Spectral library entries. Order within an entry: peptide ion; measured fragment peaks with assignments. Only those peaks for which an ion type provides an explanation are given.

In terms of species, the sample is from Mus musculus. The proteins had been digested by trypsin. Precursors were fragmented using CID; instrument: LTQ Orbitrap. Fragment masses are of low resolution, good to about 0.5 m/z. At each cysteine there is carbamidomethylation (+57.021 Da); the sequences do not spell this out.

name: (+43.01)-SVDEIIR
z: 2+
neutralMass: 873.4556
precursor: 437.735
mz: [131.0, 175.0, 212.0, 229.9, 288.2, 345.0, 372.7, 401.2, 402.1, 428.6, 474.0, 530.4, 587.1, 588.2, 645.3, 646.3, 700.2, 701.1, 744.4]
intensity: [3.4, 45.6, 10.1, 5.7, 45.1, 7.1, 5.8, 22.8, 5.3, 33.3, 16.3, 22.9, 46.5, 4.4, 100.0, 19.6, 84.8, 10.4, 29.9]
label: ["b1", "y1", "b2-H2O", "b2", "y2", "b3", "y6++", "y3", "y3 isotope", "precursor-H2O++", "b4", "y4", "b5", "b5 isotope", "y5", "y5 isotope", "b6", "b6 isotope", "y6"]
Confidence in the match: 90%

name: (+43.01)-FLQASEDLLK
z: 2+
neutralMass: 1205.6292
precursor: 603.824
mz: [260.2, 432.1, 488.4, 503.2, 508.9, 572.3, 590.3, 594.9, 701.3, 704.4, 719.4, 757.4, 775.4, 834.2, 903.7, 947.2, 1016.6, 1060.3]
intensity: [32.9, 34.3, 79.8, 70.3, 31.1, 35.4, 30.0, 27.1, 49.3, 100.0, 20.4, 49.4, 84.6, 36.9, 79.9, 92.0, 30.6, 67.9]
label: ["y2", "b3", "y4", "b4", "y9++", "b5-H2O", "b5", "precursor-H2O++", "b6-H2O", "y6", "b6", "y7-H2O", "y7", "b7", "y8", "b8", "y9", "b9"]
Confidence in the match: 90%